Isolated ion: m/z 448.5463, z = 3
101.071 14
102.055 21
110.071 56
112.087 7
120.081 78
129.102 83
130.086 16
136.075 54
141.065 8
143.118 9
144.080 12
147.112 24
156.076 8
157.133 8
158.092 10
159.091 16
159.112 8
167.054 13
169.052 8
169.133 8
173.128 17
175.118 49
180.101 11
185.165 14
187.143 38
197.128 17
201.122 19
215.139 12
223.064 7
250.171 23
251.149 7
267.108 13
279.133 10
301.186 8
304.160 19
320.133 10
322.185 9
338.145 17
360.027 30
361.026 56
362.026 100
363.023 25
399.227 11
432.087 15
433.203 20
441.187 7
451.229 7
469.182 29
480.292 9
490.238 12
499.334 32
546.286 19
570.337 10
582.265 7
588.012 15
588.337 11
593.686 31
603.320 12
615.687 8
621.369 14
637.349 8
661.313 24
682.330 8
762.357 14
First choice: HEAMITDLEER [near certain]
Mods: none
Molecular formula: C55H90N16O21S
Monoisotopic mass: 1342.6187 Da
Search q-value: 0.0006
From protein: Myosin-9 (MYH9, P35579)
Residues: 1025-1035
Species: Homo sapiens
Measured neutral mass: 1342.617 Da
Matched peaks: 175.12 [y1 +R]; 304.16 [y2 +E]; 433.20 [y3 +E]; 546.29 [y4 +L]; 661.31 [y5 +D]; 762.36 [y6 +T]; 267.11 [b2 +HE]; 338.15 [b3 +A]; 469.18 [b4 +M]; 582.27 [b5 +I]; 158.09 [y1-NH3]; 320.13 [b3-H2O]; 441.19 [a4]; 102.06 [E immonium]; 110.07 [H immonium]; 112.09 [R-NH3 immonium]

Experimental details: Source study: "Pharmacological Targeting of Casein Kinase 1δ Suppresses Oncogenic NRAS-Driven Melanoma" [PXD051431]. The biological material was derived from Homo sapiens. Sample details: material: cells; treatment: bait: FLAG-S-USP46; extract: tandem affinity purification (anti-FLAG then S-protein). The protease used was trypsin. Acquisition details: instrument Q Exactive, fragmentation HCD.